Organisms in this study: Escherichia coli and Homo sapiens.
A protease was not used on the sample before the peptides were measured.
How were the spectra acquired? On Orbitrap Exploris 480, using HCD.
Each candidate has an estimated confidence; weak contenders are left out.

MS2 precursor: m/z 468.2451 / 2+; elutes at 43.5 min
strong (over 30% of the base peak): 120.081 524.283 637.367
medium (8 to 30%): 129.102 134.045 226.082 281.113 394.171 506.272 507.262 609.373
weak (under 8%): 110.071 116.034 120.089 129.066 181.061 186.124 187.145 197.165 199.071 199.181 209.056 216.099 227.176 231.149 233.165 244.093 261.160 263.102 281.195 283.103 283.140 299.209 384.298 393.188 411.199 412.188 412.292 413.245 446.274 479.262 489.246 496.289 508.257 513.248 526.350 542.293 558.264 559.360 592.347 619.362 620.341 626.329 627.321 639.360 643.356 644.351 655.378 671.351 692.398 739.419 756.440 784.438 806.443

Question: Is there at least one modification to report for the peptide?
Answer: No modifications to list.

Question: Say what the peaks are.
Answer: 134.045 y1 +D; 281.113 y2 +F; 692.398 y6; 806.443 y7 +N; 244.093 b2 +EN; 542.293 b5 +GKI; 655.378 b6 +L; 116.034 y1-18; 263.102 y2-18; 226.082 b2-18; 283.103 b3-18; 411.199 b4-18; 524.283 b5-18; 637.367 b6-18; 784.438 b7-18; 216.099 a2; 186.124 int. GK; 199.181 int. IL-28; 227.176 int. IL; 233.165 int. LF-28; 261.160 int. LF; 299.209 int. GKI; 412.292 int. GKIL; 120.081 imm(F)

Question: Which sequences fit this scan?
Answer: ENGKILFD
Match confidence: 99%

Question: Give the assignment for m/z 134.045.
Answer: Ion y1 is the peak at m/z 134.045: the last residue (D), charge 1+.